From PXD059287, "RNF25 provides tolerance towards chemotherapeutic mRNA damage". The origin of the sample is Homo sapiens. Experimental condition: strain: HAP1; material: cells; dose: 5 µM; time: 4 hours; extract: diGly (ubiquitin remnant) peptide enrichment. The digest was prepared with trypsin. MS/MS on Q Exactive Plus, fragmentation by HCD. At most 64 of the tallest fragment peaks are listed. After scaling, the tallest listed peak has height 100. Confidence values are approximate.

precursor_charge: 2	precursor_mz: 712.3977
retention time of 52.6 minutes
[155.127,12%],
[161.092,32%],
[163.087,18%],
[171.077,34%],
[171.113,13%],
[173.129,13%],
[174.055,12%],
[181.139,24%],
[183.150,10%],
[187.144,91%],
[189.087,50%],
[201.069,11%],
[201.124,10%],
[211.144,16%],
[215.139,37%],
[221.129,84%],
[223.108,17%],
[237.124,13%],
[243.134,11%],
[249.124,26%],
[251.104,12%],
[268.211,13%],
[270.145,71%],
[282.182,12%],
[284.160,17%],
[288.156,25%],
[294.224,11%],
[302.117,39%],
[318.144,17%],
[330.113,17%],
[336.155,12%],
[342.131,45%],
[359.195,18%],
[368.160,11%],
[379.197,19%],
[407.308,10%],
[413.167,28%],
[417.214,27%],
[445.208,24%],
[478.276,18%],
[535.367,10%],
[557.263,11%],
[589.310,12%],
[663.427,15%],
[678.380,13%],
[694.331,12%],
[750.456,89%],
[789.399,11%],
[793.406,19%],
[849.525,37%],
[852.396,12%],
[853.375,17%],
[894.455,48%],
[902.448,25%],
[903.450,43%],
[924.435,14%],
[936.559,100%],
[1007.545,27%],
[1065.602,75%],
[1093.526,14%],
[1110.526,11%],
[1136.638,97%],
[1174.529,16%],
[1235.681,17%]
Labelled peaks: 181.139 = y1; 294.224 = y2; 407.308 = y3; 535.367 = y4; 663.427 = y5; 750.456 = y6; 849.525 = y7; 936.559 = y8; 1065.602 = y9; 1136.638 = y10; 189.087 = b2; 288.156 = b3; 359.195 = b4; 171.077 = b2-H2O; 270.145 = b3-H2O; 557.263 = b6-H2O; 161.092 = a2; 171.113 = internal VA; 173.129 = internal TV-CO; 201.124 = internal TV
Candidate sequences:
  STVAESVSQQILR(+6.02) (99%)
Modifications: a heavy SILAC label on R13; Formula: C53[13C]6H104N18O22; Error: +2.4 ppm; Intensity explained: 43%; Bond coverage: 11 of 12; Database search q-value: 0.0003; Protein match: Active regulator of SIRT1 (RPS19BP1, Q86WX3); Taxon: Homo sapiens; Order taken from the database: S1-T2